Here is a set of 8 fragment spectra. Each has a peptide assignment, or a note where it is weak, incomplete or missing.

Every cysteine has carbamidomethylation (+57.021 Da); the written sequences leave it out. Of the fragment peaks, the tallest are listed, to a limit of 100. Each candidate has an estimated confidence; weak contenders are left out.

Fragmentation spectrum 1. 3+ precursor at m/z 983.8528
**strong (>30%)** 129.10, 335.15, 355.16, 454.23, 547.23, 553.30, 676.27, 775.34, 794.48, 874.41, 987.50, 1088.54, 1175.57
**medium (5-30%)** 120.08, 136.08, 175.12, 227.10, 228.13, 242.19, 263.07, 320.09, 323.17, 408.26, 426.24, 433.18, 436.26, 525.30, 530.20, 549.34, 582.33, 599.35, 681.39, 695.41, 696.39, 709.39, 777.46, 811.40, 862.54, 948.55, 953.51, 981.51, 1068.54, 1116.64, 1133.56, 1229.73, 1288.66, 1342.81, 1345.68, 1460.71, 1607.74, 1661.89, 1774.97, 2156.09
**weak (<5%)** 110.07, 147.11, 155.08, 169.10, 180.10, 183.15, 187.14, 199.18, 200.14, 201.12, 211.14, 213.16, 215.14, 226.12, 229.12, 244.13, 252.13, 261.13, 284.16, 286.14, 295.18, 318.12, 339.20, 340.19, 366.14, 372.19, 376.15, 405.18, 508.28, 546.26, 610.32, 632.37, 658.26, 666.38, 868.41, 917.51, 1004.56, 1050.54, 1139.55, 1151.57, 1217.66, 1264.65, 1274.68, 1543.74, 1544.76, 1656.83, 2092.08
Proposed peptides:
* LKPEQVVPGPAIIM[+15.9949]DGLSTIVVEPDCR (0.99)
Chemical formula: C129H217N33O41S2; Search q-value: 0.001; Order not shown by the fragments: L1-K2, P3-V6, P8-G9, P10-A11, P24-D25
What each peak is: y1 (175.12) | y2 (335.15) | y4 (547.23) | y5 (676.27) | y6 (775.34) | y7 (874.41) | y8 (987.50) | y9 (1088.54) | y10 (1175.57) | y11 (1288.66) | y12 (1345.68) | y13 (1460.71) | y14 (1607.74) | y20 (2156.09) | b2 (242.19) | b6 (695.41) | b7 (794.48) | b9 (948.55) | b11 (1116.64) | b12 (1229.73) | b13 (1342.81) | b16 (1661.89) | b17 (1774.97) | y2-NH3 (318.12) | y4-NH3 (530.20) | y5-H2O (658.26) | y14-CH4SO (1543.74) | y15-CH4SO (1656.83) | y20-CH4SO (2092.08) | b6-H2O^2 (339.20) | b7-NH3 (777.46) | internal PG (155.08) | internal PA (169.10) | internal TI-CO (187.14) | internal QV-CO (200.14) | internal LS (201.12) | internal IV (213.16) | internal TI (215.14) | internal GPA (226.12) | internal PE (227.10) | internal QV (228.13) | internal VE (229.12) | internal PGP (252.13) | internal IM[+15.9949] (261.13) | internal M[+15.9949]D (263.07) | internal DGL (286.14) | internal M[+15.9949]DG (320.09) | internal PGPA (323.17) | internal PEQ (355.16) | internal IM[+15.9949]D (376.15) | internal IM[+15.9949]DG (433.18) | internal PGPAI (436.26) | internal PEQV (454.23) | internal PGPAII (549.34) | internal PEQVV (553.30)

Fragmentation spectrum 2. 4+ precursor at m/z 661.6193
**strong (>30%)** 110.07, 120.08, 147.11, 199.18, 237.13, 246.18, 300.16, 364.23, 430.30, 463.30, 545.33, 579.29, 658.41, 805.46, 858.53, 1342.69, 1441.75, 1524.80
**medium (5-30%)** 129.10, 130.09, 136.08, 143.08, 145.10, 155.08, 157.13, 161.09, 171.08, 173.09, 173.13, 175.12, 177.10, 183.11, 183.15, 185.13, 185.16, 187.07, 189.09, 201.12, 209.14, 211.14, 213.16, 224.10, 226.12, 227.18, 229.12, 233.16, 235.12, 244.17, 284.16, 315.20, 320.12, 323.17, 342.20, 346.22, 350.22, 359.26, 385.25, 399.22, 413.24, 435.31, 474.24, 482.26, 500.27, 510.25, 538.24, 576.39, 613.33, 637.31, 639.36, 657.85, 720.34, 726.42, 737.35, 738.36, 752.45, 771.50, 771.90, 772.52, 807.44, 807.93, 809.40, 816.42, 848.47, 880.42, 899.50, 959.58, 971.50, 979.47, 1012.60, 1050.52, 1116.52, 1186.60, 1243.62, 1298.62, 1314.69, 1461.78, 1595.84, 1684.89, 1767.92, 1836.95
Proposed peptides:
* IIHVLNDPHM[+15.9949]GVVTAATSLIDALVK (0.99)
Chemical formula: C118H199N31O35S; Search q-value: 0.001; Order not shown by the fragments: N6-D7, P8-M10
What each peak is: y1 (147.11) | y2 (246.18) | y3 (359.26) | y4 (430.30) | y5 (545.33) | y6 (658.41) | y7 (771.50) | y8 (858.53) | y9 (959.58) | b2 (227.18) | b3 (364.23) | b4 (463.30) | b5 (576.39) | b7 (805.46) | b10 (1186.60) | b11 (1243.62) | b12 (1342.69) | b13 (1441.75) | b14^2 (771.90) | b16 (1684.89) | y1-H2O (129.10) | y1-NH3 (130.09) | y10-H2O (1012.60) | b3-H2O (346.22) | b14-H2O (1524.80) | b15-H2O (1595.84) | b17-H2O (1767.92) | a2 (199.18) | a4 (435.31) | a12 (1314.69) | internal AA (143.08) | internal TA-CO (145.10) | internal TA-H2O (155.08) | internal AL-CO (157.13) | internal TS-CO (161.09) | internal TS-H2O (171.08) | internal TA (173.09) | internal VT-CO (173.13) | internal VT-H2O (183.11) | internal AL (185.13) | internal VL-CO (185.16) | internal DA (187.07) | internal TS (189.09) | internal VT (201.12) | internal HV-CO (209.14) | internal VL (213.16) | internal ID (229.12) | internal PH (235.12) | internal HV (237.13) | internal IDA (300.16) | internal LID (342.20) | internal IHV (350.22) | internal DALV (399.22) | internal LIDA (413.24) | internal PHM[+15.9949]GV (538.24) | internal PHM[+15.9949]GVV (637.31) | imm. H (110.07)

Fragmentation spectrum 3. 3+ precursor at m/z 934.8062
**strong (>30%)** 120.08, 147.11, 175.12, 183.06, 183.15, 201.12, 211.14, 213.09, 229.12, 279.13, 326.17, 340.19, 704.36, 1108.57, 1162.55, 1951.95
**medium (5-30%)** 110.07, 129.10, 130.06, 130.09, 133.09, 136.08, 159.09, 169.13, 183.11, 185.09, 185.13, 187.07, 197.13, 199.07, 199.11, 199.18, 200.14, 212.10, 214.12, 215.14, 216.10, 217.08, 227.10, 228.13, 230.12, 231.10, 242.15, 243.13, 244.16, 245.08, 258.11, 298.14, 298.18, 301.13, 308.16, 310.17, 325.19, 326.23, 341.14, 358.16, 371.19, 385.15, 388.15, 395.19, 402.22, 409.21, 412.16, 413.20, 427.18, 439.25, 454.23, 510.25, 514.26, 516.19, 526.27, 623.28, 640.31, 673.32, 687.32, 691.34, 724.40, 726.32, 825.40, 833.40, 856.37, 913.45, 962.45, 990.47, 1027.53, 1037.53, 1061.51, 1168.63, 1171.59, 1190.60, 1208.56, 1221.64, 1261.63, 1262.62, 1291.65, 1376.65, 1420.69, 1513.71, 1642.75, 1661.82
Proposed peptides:
* DLSEVNIEQLLQETYTTTPIHTEK (0.90)
Chemical formula: C122H196N30O45; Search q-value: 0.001; Order not shown by the fragments: D1-L2, S3-L10, L11-Q12, P19-I20, H21-E23
What each peak is: y1 (147.11) | y4 (514.26) | y6 (724.40) | y9 (1027.53) | y10 (1190.60) | y11 (1291.65) | y12 (1420.69) | y14 (1661.82) | b2 (229.12) | y1-H2O (129.10) | y1-NH3 (130.09) | y2-NH3^2 (130.06) | b3-H2O (298.14) | b4-H2O (427.18) | a2 (201.12) | imm. H (110.07) | imm. Y (136.08)
Likely interfering peptide: PIEWNPIPIVEHDVTVEEPPFMGR, charge 3, m/z 934.47; its peaks: y1 (175.12) | b2 (211.14) | b3 (340.19) | y4 (510.25) | b4 (526.27) | y7 (833.40) | y9 (1061.51) | y10 (1162.55) | y12 (1376.65) | y13 (1513.71) | y14 (1642.75) | y17 (1951.95)

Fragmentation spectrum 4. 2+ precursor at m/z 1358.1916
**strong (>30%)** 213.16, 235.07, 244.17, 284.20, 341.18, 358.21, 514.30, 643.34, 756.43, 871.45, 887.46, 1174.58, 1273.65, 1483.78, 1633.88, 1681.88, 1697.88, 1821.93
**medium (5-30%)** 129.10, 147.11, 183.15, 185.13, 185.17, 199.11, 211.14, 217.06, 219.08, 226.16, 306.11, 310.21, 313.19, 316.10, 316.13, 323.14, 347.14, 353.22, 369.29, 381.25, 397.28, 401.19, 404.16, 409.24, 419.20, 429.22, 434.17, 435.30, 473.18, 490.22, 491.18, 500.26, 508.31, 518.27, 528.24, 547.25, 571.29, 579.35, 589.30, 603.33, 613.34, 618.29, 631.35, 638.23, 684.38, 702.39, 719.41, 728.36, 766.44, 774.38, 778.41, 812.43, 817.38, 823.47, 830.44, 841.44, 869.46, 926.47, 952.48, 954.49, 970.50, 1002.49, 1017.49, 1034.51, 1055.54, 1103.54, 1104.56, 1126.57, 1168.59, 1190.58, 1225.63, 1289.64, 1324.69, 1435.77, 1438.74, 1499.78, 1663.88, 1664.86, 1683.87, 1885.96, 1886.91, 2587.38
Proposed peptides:
* VLALSM[+15.9949]AQGM[+15.9949]PTPIVATMDIEGVNPK (0.99)
Chemical formula: C117H199N29O38S3; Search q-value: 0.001; Order not shown by the fragments: V1-L2, S5-M6, P11-T12, P13-I14, G22-V23
What each peak is: y1 (147.11) | y2 (244.17) | y3 (358.21) | y5 (514.30) | y6 (643.34) | y7 (756.43) | y8 (871.45) | y9 (1002.49) | y10 (1103.54) | y11 (1174.58) | y12 (1273.65) | y14 (1483.78) | y16 (1681.88) | y16^2 (841.44) | y18 (1885.96) | b2 (213.16) | b3 (284.20) | b4 (397.28) | b6 (631.35) | b7 (702.39) | b8 (830.44) | b9 (887.46) | b10 (1034.51) | y1-H2O (129.10) | y2-H2O (226.16) | y3-NH3 (341.18) | y16-H2O (1663.88) | y16-NH3 (1664.86) | y18-CH4SO (1821.93) | b6-H2O (613.34) | b7-H2O (684.38) | b8-H2O (812.43) | b9-CH4SO (823.47) | b9-H2O (869.46) | b10-CH4SO (970.50) | a2 (185.17) | a4 (369.29) | internal PI-CO (183.15) | internal LA (185.13) | internal PT (199.11) | internal PI (211.14) | internal SM[+15.9949]-H2O (217.06) | internal M[+15.9949]A (219.08) | internal SM[+15.9949] (235.07) | internal SM[+15.9949]A (306.11) | internal PIV (310.21) | internal M[+15.9949]AQ (347.14) | internal PIVA (381.25) | internal M[+15.9949]AQG (404.16) | internal PTPI (409.24) | internal ALSM[+15.9949] (419.20) | internal SM[+15.9949]AQ (434.17) | internal PTPIV (508.31) | internal PTPIVA (579.35)

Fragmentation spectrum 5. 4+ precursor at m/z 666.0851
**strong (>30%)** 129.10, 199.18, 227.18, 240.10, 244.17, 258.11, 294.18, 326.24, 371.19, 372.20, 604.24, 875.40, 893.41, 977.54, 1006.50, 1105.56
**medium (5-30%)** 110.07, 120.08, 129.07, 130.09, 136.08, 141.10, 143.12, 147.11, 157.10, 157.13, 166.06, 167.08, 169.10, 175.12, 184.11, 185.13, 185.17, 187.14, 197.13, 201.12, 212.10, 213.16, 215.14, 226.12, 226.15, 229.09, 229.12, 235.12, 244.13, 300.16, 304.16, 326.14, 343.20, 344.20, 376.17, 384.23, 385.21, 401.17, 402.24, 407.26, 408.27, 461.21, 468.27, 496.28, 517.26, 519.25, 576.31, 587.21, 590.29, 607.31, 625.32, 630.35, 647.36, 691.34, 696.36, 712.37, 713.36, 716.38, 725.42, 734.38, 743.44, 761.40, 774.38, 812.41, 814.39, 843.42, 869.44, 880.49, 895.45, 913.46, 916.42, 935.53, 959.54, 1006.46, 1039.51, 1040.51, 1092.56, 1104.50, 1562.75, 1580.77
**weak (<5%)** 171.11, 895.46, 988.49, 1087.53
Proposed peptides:
* VGLDKPSDTPAPNNYDPHLLDGTPK (0.99)
Chemical formula: C117H181N31O40; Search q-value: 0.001; Order not shown by the fragments: V1-G2, L3-D4, K5-D8, P10-A11, P12-Y15, G22-T23
What each peak is: y1 (147.11) | y2 (244.17) | y4 (402.24) | y5 (517.26) | y6 (630.35) | y7 (743.44) | y8 (880.49) | y9 (977.54) | y10 (1092.56) | y14 (1580.77) | b2 (157.10) | b4 (385.21) | b8 (812.41) | b9 (913.46) | y1-NH3 (130.09) | y2-H2O (226.15) | y4-H2O (384.23) | y7-H2O (725.42) | y9-H2O (959.54) | y14-H2O (1562.75) | b5-NH3 (496.28) | b9-H2O (895.46) | a2 (129.10) | internal PNN (326.14) | internal PSDT (401.17) | internal PHLLD (576.31) | internal PNNYD (604.24) | imm. H (110.07) | imm. Y (136.08)

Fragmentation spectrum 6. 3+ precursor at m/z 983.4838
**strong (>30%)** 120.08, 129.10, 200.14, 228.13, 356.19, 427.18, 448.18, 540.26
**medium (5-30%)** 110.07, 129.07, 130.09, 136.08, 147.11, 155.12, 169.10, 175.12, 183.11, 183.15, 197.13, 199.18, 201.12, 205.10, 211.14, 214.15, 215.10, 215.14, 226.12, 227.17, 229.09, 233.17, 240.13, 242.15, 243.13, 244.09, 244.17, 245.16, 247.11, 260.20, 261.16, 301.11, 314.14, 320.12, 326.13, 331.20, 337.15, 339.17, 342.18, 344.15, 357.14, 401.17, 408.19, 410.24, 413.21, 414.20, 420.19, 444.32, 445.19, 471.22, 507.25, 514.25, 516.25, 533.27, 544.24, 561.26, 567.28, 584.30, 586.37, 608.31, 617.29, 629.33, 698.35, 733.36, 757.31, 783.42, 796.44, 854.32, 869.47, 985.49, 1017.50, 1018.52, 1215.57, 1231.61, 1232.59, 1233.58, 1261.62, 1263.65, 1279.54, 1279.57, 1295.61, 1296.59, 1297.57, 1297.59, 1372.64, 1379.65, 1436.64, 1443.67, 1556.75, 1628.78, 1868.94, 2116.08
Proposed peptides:
* FGDQILEINNIALAGM[+15.9949]TM[+15.9949]DQCHAILK (0.45)
* FGDQILEINNIALAGM[+15.9949]TM[+15.9949]DQCHALLK (0.45)
These differ only by I and L, which have the same mass.
What each peak is for the leading candidate: y1 (147.11) | y2 (260.20) | y4 (444.32) | y7 (869.47) | y12 (1436.64) | b2 (205.10) | b3 (320.12) | b4 (448.18) | b5 (561.26) | y1-H2O (129.10) | y1-NH3 (130.09) | y12-CH4SO (1372.64) | y13-CH4SO (1443.67) | y14-CH4SO (1556.75) | b5-NH3 (544.24) | b23-H2O^2 (1279.57) | a4 (420.19) | a5 (533.27) | imm. H (110.07) | imm. F (120.08)

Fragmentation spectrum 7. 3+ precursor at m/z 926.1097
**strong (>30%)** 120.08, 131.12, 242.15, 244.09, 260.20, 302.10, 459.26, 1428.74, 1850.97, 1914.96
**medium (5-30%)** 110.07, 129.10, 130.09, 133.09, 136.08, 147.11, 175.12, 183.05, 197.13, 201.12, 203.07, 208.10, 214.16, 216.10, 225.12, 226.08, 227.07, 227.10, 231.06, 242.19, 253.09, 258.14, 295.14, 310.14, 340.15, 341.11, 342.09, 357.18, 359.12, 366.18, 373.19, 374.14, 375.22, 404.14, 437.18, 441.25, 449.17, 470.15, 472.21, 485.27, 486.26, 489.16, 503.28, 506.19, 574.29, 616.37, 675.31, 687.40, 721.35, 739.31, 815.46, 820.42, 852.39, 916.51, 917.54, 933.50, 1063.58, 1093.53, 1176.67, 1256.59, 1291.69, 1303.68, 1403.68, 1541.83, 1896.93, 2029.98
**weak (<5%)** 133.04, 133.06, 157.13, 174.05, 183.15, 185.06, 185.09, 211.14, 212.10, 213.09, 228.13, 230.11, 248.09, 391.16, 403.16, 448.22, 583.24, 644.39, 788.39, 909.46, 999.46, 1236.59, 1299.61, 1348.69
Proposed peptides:
* LQDDQFDPEM[+15.9949]IHDIFTQAIQDLK (0.99)
Chemical formula: C122H186N30O42S; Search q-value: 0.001; Order not shown by the fragments: L1-Q2, Q5-F6, E9-M10
What each peak is: y1 (147.11) | y2 (260.20) | y3 (375.22) | y4 (503.28) | y5 (616.37) | y6 (687.40) | y7 (815.46) | y8 (916.51) | y9 (1063.58) | y10 (1176.67) | y11 (1291.69) | y12 (1428.74) | y13 (1541.83) | y15^2 (909.46) | y16 (1914.96) | y17 (2029.98) | b2 (242.15) | b3 (357.18) | b4 (472.21) | y1-H2O (129.10) | y1-NH3 (130.09) | y2-H2O (242.19) | y4-H2O (485.27) | y4-NH3 (486.26) | y16-CH4SO (1850.97) | b2-NH3 (225.12) | b3-NH3 (340.15) | b5-NH3 (583.24) | a2 (214.16) | internal QDD (359.12) | internal IHD (366.18) | internal PEM[+15.9949] (374.14) | internal DQF (391.16) | internal QAIQ (441.25) | internal FTQA (448.22) | internal DPEM[+15.9949] (489.16) | internal DDQF (506.19) | internal PEM[+15.9949]IHD (739.31) | imm. H (110.07) | imm. F (120.08)

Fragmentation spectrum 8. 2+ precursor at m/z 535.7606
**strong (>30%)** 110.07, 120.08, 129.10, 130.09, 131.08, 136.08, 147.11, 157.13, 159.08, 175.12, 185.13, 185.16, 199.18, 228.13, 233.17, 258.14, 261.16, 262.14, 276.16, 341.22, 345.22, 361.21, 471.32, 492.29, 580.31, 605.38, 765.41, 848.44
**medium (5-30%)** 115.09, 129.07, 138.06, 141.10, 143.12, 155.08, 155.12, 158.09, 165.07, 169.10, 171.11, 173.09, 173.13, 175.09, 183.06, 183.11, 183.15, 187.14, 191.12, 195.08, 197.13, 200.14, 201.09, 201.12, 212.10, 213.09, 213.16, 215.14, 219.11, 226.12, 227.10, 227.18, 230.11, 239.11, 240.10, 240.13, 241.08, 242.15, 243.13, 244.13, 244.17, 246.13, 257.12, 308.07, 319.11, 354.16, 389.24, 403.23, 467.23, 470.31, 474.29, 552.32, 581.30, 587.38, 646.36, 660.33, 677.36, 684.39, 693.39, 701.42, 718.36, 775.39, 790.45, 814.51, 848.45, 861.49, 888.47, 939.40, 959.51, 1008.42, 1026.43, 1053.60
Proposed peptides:
* SAM[+15.9949]CLFGIR (0.99)
Chemical formula: C45H75N13O13S2; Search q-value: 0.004; Order not shown by the fragments: S1-A2, G7-I8
What each peak is: y1 (175.12) | y3 (345.22) | y4 (492.29) | y5 (605.38) | y6 (765.41) | b2 (159.08) | y1-NH3 (158.09) | y7-CH4SO (848.44) | a2 (131.08) | imm. F (120.08)

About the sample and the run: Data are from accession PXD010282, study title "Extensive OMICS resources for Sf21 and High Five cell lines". Species in the dataset: Spodoptera frugiperda and Trichoplusia ni. Digestion was done with trypsin. Fragment m/z values are singly charged equivalents where a charge could be assigned, and as recorded otherwise.